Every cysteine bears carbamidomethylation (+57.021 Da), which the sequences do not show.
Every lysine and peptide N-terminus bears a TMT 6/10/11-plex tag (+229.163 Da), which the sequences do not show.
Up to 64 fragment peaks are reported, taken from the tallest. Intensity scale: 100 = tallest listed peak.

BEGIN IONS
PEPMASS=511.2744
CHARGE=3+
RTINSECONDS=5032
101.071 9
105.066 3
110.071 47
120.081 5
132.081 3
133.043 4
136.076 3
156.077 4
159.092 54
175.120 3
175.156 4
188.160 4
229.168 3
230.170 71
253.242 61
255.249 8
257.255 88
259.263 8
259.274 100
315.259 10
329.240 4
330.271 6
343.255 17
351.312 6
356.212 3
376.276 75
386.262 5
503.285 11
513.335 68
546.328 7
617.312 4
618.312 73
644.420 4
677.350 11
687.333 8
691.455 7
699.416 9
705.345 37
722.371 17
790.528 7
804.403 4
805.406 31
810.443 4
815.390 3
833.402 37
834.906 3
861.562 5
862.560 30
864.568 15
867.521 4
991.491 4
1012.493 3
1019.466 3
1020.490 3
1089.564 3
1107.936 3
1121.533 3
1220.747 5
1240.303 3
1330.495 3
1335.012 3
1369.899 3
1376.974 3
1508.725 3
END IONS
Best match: LCDSQWHK (almost certain, 99%)
Modified residues: only the fixed ones
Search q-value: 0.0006
Protein match: Laminin, alpha 3/5 (MGAL_10B077704, A0A8B6G9Q8)
Position in protein: 3555-3562
Taxon: Mytilus galloprovincialis
Residues whose order the peaks leave open: none
Peaks accounted for: 376.276: y1; 513.335: y2; 699.416: y3; 343.255: b1; 503.285: b2; 618.312: b3; 705.345: b4; 833.402: b5; 810.443: y4-NH3; 687.333: b4-H2O; 815.390: b5-H2O; 315.259: a1; 677.350: a4; 805.406: a5; 101.071: imm Q; 110.071: imm H; 133.043: imm C(cam); 159.092: imm W; 230.170: intact tag

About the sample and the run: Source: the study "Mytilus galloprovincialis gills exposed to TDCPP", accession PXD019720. The sample was taken from Mytilus galloprovincialis. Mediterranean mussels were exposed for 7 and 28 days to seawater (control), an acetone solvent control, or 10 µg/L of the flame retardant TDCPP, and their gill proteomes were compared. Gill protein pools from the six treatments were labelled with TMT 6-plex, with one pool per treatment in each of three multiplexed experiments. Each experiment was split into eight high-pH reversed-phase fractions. Recorded for this sample: run type: fraction series; material: gills; mixed conditions: control, solvent control (acetone) and TDCPP 10 µg/L at 7 and 28 days; extract: high pH reversed-phase peptide fraction; fraction: fraction 7. Proteins were proteolysed with trypsin. Data were collected on LTQ Orbitrap Elite.